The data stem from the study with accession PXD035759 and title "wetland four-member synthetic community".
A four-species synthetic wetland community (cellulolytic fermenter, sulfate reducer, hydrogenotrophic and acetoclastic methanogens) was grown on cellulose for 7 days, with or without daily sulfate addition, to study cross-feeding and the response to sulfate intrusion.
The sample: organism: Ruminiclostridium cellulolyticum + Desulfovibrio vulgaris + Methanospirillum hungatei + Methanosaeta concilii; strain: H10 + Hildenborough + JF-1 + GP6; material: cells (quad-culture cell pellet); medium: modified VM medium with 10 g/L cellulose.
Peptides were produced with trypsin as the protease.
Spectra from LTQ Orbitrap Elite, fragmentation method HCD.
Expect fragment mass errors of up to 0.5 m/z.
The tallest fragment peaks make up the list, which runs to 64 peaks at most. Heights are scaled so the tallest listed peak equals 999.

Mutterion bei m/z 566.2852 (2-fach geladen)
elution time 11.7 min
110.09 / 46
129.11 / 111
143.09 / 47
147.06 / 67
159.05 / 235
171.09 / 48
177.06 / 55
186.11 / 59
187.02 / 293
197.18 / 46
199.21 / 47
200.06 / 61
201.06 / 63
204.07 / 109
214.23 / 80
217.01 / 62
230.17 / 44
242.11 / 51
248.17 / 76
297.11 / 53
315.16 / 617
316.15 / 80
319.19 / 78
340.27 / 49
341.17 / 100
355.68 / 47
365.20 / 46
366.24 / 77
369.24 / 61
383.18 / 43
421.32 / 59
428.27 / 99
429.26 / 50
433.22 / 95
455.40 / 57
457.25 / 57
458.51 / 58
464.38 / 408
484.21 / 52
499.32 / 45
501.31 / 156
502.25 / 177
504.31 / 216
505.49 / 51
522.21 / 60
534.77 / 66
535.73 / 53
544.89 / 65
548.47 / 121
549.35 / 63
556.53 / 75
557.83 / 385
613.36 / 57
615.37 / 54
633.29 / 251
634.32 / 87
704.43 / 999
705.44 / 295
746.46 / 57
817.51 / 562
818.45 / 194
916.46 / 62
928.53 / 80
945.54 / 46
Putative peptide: DAQIAEANATK, almost certain
PTMs: none
Elemental formula: C46H78N14O19
Mass error: -0.8 ppm
Backbone bonds with an ion: 9 of 10
Precursor neutral mass: 1130.556 Da
Peak labels:
m/z 129.11: y1-H2O
m/z 147.06: y1
m/z 159.05: a2
m/z 187.02: b2
m/z 230.17: y2-H2O
m/z 248.17: y2
m/z 297.11: b3-H2O
m/z 315.16: b3
m/z 319.19: y3
m/z 428.27: b4
m/z 433.22: y4
m/z 464.38: y9-H2O++
m/z 499.32: b5
m/z 504.31: y5
m/z 505.49: y5 iso1
m/z 615.37: y6-H2O
m/z 633.29: y6
m/z 634.32: y6 iso1
m/z 704.43: y7
m/z 705.44: y7 iso1
m/z 817.51: y8
m/z 818.45: y8 iso1
m/z 928.53: y9-NH3
m/z 945.54: y9